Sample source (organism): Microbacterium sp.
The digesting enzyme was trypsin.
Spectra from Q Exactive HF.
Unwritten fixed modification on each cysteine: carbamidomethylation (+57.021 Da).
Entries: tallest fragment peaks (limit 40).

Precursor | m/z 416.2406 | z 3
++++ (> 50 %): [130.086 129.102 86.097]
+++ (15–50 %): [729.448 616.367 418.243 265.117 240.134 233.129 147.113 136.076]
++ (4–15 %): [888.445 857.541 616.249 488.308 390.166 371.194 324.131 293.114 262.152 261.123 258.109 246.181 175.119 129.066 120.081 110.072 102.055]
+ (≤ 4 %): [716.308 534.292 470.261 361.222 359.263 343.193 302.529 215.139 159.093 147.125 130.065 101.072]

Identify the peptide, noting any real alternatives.
PYEKIGAELVK, secure, 99%

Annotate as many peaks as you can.
y1 (147.113) | y2 (246.181) | y3 (359.263) | y4 (488.308) | y6 (616.367) | y7 (729.448) | y8 (857.541) | b2 (261.123) | b3 (390.166) | b8 (888.445) | y1-H2O (129.102) | y1-NH3 (130.086) | a2 (233.129) | int. GA-CO (101.072) | int. GA (129.066) | int. GAE (258.109) | int. YE-CO (265.117) | int. YE (293.114) | int. IGAE (371.194) | int. YEKI (534.292) | imm. L/I (86.097) | imm. E (102.055) | imm. Y (136.076)

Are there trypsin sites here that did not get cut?
1, located after K4.

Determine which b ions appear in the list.
b2, b3 and b8.

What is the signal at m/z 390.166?
The peak at m/z 390.166 is the ion b3, which here means the first 3 residues (PYE), charge 1+.